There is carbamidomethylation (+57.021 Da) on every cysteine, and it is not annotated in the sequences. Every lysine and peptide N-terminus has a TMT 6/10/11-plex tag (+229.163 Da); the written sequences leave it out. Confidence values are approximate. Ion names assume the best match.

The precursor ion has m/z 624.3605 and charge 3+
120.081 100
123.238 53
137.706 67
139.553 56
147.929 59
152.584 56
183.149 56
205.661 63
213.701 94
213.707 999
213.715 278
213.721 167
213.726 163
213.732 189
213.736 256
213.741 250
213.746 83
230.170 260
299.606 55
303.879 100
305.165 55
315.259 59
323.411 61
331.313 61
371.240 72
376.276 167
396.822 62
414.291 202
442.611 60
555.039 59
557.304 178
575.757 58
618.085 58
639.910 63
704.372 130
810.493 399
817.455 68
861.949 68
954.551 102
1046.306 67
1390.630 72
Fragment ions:
mz,ion
810.49,b6
230.17,whole tag
414.29,b2
557.30,y5
704.37,y6
120.08,immonium F
371.24,y3
817.46,y7
315.26,a1
Top candidate: IAPIEGLMLFGEPVR
Confidence in the match: 90%
Other contenders: none found
Modifications: only the fixed ones; Chemical formula: C84[13C]4H144N19[15N]O22S; Explained intensity: 27%; Bond coverage: 6 of 14; Observed mass: 1870.060 Da; Order taken from the database: I1-A2, P3-G6, L7-M8, G11-E12, P13-R15

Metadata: Recorded for this sample: organism: Eulimnogammarus verrucosus; material: whole body; setting: lake littoral, field collected. enzyme=trypsin. Source instrument: Q Exactive HF. Peaks come from MaxQuant's processed lists, in which most multiply charged fragments are given as 1+.